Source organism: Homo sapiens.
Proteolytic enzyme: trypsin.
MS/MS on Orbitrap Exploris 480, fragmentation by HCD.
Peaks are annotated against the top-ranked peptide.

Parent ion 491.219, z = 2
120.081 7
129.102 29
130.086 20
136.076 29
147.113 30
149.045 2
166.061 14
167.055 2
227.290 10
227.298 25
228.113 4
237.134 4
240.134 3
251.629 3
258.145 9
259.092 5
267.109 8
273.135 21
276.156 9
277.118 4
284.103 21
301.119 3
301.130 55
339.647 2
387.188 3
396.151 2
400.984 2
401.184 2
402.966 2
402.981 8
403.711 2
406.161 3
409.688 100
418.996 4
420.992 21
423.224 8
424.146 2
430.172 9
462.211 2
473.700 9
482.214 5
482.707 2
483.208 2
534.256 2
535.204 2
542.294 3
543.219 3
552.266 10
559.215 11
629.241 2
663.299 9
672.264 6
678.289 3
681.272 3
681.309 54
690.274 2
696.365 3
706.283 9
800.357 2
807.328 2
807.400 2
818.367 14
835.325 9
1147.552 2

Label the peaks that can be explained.
147.11 (y1) | 276.16 (y2) | 423.22 (y3) | 552.27 (y4) | 681.31 (y5) | 818.37 (y6) | 409.69 (y6^2) | 301.13 (b2) | 430.17 (b3) | 559.22 (b4) | 706.28 (b5) | 835.33 (b6) | 129.10 (y1-18) | 130.09 (y1-17) | 258.15 (y2-18) | 534.26 (y4-18) | 663.30 (y5-18) | 800.36 (y6-18) | 273.14 (a2) | 678.29 (a5) | 807.33 (a6) | 482.21 (p-18^2) | 482.71 (p-17^2) | 259.09 (int(EE)) | 267.11 (int(HE)) | 277.12 (int(EF)) | 396.15 (int(HEE)) | 406.16 (int(EEF)) | 535.20 (int(EEFE)) | 543.22 (int(HEEF)) | 120.08 (imm F) | 136.08 (imm Y) | 483.21 (p-17^2 M+1)

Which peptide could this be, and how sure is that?
YHEEFEK
Confidence in the match: almost certain
Could also be: nothing close

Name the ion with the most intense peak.
The peak at m/z 409.688 is y6^2: the last 6 residues (HEEFEK), charge 2+.